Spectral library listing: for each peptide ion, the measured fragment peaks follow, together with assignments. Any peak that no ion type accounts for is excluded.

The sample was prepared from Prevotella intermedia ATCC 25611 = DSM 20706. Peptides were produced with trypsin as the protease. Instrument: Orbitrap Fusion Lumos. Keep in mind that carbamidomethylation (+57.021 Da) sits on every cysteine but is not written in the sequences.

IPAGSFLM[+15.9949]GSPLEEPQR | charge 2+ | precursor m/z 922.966
120.0806 [8] (F immonium), 141.1022 [9] (PA-CO internal), 169.0969 [21] (PA internal), 175.1187 [21] (y1),
183.1491 [19] (a2), 211.1440 [29] (b2), 226.1185 [36] (PQ internal), 282.1812 [11] (b3),
313.1507 [32] (PAGS internal), 383.2030 [14] (y3-NH3), 400.2304 [81] (y3), 408.2245 [8] (b5-H2O),
426.2345 [8] (b5), 460.2194 [27] (PAGSF internal), 529.2734 [40] (y4), 545.3088 [36] (a6),
555.2939 [11] (b6-H2O), 573.3027 [34] (b6), 658.3160 [14] (y5), 658.3913 [9] (a7),
686.3872 [7] (b7), 834.4203 [11] (y16-CH4SO^2), 851.4288 [7] (y7-NH3), 866.4230 [25] (y16^2),
866.9211 [30] (y16^2 M+1), 868.4525 [90] (y7), 890.9605 [9] (precursor-CH4SO^2), 891.4627 [16] (precursor-CH4SO^2 M+1),
955.4841 [24] (y8), 1012.5061 [100] (y9), 1095.5442 [74] (y10-CH4SO), 1159.5428 [28] (y10),
1160.5437 [36] (y10 M+1), 1208.6276 [48] (y11-CH4SO), 1272.6229 [21] (y11), 1273.6287 [24] (y11 M+1),
1355.6917 [25] (y12-CH4SO), 1356.6971 [28] (y12-CH4SO M+1), 1419.6996 [6] (y12), 1420.6921 [7] (y12 M+1),
1442.7233 [11] (y13-CH4SO), 1443.7310 [15] (y13-CH4SO M+1), 1499.7516 [24] (y14-CH4SO), 1500.7476 [25] (y14-CH4SO M+1),
1563.7472 [7] (y14), 1570.7897 [21] (y15-CH4SO), 1571.7856 [27] (y15-CH4SO M+1), 1634.7877 [11] (y15),
1635.7789 [13] (y15 M+1)
How sure: 99%